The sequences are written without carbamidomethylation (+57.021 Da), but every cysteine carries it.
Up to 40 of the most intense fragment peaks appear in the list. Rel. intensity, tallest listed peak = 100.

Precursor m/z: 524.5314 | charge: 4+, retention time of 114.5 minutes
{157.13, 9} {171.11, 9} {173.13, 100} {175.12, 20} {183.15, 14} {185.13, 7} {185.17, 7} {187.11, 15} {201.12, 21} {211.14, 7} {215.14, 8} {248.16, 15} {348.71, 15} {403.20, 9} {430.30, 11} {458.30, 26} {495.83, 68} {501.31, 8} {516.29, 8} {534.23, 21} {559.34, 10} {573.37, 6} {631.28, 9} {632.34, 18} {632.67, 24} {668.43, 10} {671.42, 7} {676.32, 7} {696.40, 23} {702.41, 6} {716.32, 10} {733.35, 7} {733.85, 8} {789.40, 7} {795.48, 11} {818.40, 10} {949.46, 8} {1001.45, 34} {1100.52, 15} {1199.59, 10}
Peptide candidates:
  TVDVTREDLGDVVHELGLK (confidence 90%)
PTMs: none
Elemental formula: C90H151N25O32
Calculated mass: 2094.0957 Da
Mass error: +0.4 ppm
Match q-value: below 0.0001
From protein: L-threonine 3-dehydrogenase (tdh, Q5LN53)
Protein positions: 213-231
Order not shown by the fragments: T1-V2, D3-V12, L16-K19
Explained peaks:
  173.13 a2
  201.12 b2
  348.71 y6++
  430.30 y4
  559.34 y5
  632.34 y17+++
  632.67 y17+++ M+1
  696.40 y6
  795.48 y7

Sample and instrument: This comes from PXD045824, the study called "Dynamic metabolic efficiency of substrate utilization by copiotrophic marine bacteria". The study's record names Alteromonas macleodii and Ruegeria pomeroyi DSS-3. Experimental condition: strain: DSS-3; material: cells; medium: glucose + acetate. The protease used was trypsin. Data acquired on Orbitrap Fusion.